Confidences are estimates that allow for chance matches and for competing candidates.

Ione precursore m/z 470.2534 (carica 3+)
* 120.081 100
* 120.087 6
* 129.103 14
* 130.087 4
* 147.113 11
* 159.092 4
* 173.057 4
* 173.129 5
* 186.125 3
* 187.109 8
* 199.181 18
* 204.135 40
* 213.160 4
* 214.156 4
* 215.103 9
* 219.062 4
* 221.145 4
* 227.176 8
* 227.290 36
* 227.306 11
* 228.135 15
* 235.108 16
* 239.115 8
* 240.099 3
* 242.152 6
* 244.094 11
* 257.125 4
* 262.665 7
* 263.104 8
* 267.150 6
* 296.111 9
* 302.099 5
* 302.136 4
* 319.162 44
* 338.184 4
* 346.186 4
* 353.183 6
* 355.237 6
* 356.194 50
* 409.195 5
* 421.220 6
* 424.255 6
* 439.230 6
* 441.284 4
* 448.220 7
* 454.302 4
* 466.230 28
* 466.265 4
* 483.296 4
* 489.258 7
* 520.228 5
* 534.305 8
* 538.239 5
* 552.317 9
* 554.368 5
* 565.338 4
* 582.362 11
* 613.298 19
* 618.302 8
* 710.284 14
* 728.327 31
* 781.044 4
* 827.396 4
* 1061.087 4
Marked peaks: 147.11 = y1 | 204.14 = y2 | 319.16 = y3 | 466.23 = y4 | 613.30 = y5 | 728.33 = y6 | 827.40 = y7 | 228.14 = b2 | 356.19 = b3 | 582.36 = b5 | 129.10 = y1-H2O | 130.09 = y1-NH3 | 186.13 = y2-H2O | 187.11 = y2-NH3 | 302.14 = y3-NH3 | 448.22 = y4-H2O | 338.18 = b3-H2O | 565.34 = b5-NH3 | 554.37 = a5 | 173.06 = internal N[Deamidated]G | 199.18 = internal LL-CO | 213.16 = internal LV | 214.16 = internal QL-CO | 215.10 = internal VD | 227.18 = internal LL | 235.11 = internal DF-CO | 242.15 = internal QL | 257.13 = internal QQ | 263.10 = internal DF | 355.24 = internal QLL | 454.30 = internal QLLV | 483.30 = internal QQLL | 120.08 = Imm-F
Best candidate: VQQLLVDFFN[Deamidated]GK (0.99)
Molecular formula: C66H101N15O19
Theoretical neutral mass: 1407.7398 Da
Mass error: -1.0 ppm
Explained intensity: 69%
Bonds covered: 9 of 11
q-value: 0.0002
From protein: Heat shock 70 kDa protein 3 (HSP70-3, O65719)
Position in protein: 352-363
Organism: Arabidopsis thaliana
Stretches of unproven order: V1-Q2

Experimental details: Sample source (organism): Arabidopsis thaliana. Sample details: strain: Col-0; material: seedlings, 7-day-old; extract: streptavidin pull-down of biotinylated proteins, on-bead trypsin digest. Protease: trypsin. Data were collected with HCD fragmentation on Orbitrap Exploris 480.